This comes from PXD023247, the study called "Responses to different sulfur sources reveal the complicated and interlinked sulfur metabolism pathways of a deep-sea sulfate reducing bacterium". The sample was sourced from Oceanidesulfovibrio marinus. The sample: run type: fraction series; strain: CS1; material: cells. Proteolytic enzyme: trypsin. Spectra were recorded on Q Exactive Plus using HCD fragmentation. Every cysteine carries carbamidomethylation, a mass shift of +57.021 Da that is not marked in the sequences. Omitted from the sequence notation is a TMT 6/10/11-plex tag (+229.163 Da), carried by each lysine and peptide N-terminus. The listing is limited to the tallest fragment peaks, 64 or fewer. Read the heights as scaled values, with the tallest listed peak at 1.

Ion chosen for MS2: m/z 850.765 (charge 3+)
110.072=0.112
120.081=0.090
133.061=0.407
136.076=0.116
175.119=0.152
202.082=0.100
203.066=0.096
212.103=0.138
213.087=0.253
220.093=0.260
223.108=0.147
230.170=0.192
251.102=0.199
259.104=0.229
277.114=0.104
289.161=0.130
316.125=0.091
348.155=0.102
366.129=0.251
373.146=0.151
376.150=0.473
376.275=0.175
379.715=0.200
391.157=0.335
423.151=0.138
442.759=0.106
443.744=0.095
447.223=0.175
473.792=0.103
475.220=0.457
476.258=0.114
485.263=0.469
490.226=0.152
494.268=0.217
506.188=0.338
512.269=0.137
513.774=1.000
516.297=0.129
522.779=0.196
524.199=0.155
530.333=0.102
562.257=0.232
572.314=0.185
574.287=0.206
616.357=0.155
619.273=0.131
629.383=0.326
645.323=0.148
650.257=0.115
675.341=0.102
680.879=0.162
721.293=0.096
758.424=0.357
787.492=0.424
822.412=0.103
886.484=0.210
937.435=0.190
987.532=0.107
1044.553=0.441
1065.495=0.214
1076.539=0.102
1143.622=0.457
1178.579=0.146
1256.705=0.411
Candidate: AQSLEQTGVLPDYVVACVGGGSN
Match confidence: very strong
Modified residues: only the fixed ones
Elemental formula: C106[13C]4H177N28[15N]O38S
Monoisotopic mass: 2549.2635 Da
Share of listed intensity explained: 45%
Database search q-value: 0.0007
Taxon: Oceanidesulfovibrio marinus
Fragment ions: y1 (133.061), Imm-Y (136.076), y2-H2O (202.082), y2-NH3 (203.066), y2 (220.093), whole tag (230.170), y3-H2O (259.104), y3 (277.114), y4-H2O (316.125), y5-H2O (373.146), PDY internal (376.150), y5 (391.157), PDYV internal (475.220), y6 (490.226), b3 (516.297), PDYVV internal (574.287), b4 (629.383), PDYVVA internal (645.323), y7 (650.257), y8 (721.293), b5 (758.424), b6 (886.484), b7 (987.532), b8 (1044.553), b9 (1143.622), b10 (1256.705)